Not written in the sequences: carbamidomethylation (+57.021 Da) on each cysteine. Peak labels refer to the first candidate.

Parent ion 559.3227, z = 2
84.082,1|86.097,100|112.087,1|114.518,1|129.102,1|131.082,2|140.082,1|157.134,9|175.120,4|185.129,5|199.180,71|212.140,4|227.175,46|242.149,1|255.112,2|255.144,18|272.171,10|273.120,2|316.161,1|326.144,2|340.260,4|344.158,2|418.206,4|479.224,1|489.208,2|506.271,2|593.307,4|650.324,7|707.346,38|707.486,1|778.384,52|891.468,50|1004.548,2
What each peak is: y1 (175.120) | y2 (272.171) | y4 (506.271) | y5 (593.307) | y6 (650.324) | y7 (707.346) | y8 (778.384) | y9 (891.468) | y10 (1004.548) | b2 (227.175) | b3 (340.260) | y2-NH3 (255.144) | y3-NH3 (418.206) | a2 (199.180) | IA-CO internal (157.134) | IA internal (185.129) | IAG internal (242.149) | AGGS internal (273.120) | imm. L/I (86.097) | imm. R-NH3 (112.087)
Leading candidate: IIIAGGSAYPR, almost certain, 99%
PTMs: none; Theoretical neutral mass: 1116.6291 Da; Mass error: +1.5 ppm; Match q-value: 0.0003; Measured neutral mass: 1116.631 Da; Stretches of unproven order: A8-Y9

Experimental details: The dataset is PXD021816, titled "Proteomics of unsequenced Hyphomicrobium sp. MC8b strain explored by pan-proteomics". Source species: Hyphomicrobium sp. MC8b. Recorded for this sample: strain: MC8b; material: cells; medium: mineral minimal medium; time: exponential phase; genome: PRJEB40967. Digestion enzyme: trypsin. The spectra were recorded on Q Exactive HF.